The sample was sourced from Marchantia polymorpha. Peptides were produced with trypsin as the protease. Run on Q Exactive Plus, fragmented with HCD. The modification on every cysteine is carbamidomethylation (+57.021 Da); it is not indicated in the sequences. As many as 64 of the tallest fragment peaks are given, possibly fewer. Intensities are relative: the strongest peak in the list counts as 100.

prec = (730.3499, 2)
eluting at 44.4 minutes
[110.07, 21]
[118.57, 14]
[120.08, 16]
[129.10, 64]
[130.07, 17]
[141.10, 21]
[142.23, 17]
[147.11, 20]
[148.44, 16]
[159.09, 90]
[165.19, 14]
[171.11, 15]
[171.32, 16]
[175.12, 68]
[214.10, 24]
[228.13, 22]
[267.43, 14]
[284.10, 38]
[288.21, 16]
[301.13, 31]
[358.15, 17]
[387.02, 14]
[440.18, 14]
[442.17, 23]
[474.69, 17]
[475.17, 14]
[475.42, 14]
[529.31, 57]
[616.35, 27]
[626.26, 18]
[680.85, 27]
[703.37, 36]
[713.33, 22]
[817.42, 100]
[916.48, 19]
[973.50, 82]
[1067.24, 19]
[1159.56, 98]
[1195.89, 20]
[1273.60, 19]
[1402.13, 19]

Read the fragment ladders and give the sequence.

Precursor neutral mass is 1458.685 Da (m/z 730.3499, charge state 2+).

In the y series, reading runs from the C-terminus and begins at water plus a proton (19.018):
y1 175.12: +156.10 = R
y ion 529.31: +354.19 = an open gap
y ion 616.35: +87.04 = S
y ion 703.37: +87.02 = S
y ion 817.42: +114.05 = N
y ion 916.48: +99.06 = V
y ion 973.50: +57.02 = G
y ion 1159.56: +186.06 = a mass that would fit W, or A + D, or E + G
y ion 1273.60: +114.04 = N
Mass difference, last y ion to MH+: 186.09 = W

b ladder as read from the N-terminus, with a proton (1.007) as the base:
b2 301.13: +300.12 = a mass that would fit H + Y, or N + W
b3 358.15: +57.02 = G

b 358.15 plus y 973.50 differs from the neutral mass plus two protons by 129.05 = E

These steps get as far as WNGEGVNSS{354.19}R, leaving the gaps open.

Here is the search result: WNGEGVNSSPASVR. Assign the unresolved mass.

PASV accounts for the 354.19 gap (calc. 354.190).
Peptide mass: 1458.685 Da (calculated).

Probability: 99%
Interpreted peaks:
159.09 → immonium W
175.12 → y1
284.10 → b2-NH3
301.13 → b2
358.15 → b3
529.31 → y5
616.35 → y6
626.26 → b6-NH3
703.37 → y7
817.42 → y8
916.48 → y9
973.50 → y10
1159.56 → y12
1273.60 → y13